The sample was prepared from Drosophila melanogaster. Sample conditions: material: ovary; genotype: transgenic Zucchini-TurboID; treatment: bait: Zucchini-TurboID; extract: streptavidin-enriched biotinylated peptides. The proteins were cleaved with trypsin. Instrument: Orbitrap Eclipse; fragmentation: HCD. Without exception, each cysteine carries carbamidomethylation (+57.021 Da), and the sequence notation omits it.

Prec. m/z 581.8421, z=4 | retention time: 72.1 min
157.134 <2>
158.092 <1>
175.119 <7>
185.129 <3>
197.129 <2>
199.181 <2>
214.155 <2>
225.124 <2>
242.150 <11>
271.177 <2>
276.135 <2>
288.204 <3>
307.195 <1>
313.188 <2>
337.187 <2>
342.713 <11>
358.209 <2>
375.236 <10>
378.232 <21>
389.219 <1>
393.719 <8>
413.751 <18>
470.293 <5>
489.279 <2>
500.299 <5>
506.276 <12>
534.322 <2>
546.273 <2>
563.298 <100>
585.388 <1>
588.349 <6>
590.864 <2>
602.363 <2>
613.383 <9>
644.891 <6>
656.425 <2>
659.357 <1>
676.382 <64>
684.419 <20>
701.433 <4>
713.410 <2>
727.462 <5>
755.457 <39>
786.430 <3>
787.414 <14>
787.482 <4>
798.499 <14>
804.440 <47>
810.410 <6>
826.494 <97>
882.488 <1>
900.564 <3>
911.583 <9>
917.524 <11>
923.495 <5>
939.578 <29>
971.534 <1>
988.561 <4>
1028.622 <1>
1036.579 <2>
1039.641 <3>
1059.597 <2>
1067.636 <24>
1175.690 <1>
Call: GVNGPKADAIIIFQLGKILNSR [probable]
Modified residues: none | Molecular formula: C105H178N30O29 | Calculated mass: 2323.3376 Da | Error: +0.7 ppm | Cleavages seen: 10 of 21 | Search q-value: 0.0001 | Protein's organism: Drosophila melanogaster
Peak assignments:
m/z 158.092: y1-NH3
m/z 175.119: y1
m/z 489.279: y4
m/z 588.349: y10 2+
m/z 602.363: y5
m/z 644.891: y11 2+
m/z 701.433: y12 2+
m/z 787.482: y7
m/z 810.410: b9
m/z 900.564: y8
m/z 923.495: b10
m/z 1028.622: y9
m/z 1036.579: b11
m/z 1175.690: y10
Probable co-eluting peptide: RPFVIAAALQLGMSLR (3+), giving y2 288.204, y3 375.236, b4 500.299, y4 506.276, y5 563.298, b5 613.383, y6 676.382, b6 684.419, b7 755.457, y7 804.440, b8 826.494, y8 917.524, b9 939.578, y9 988.561, y10 1059.597, b10 1067.636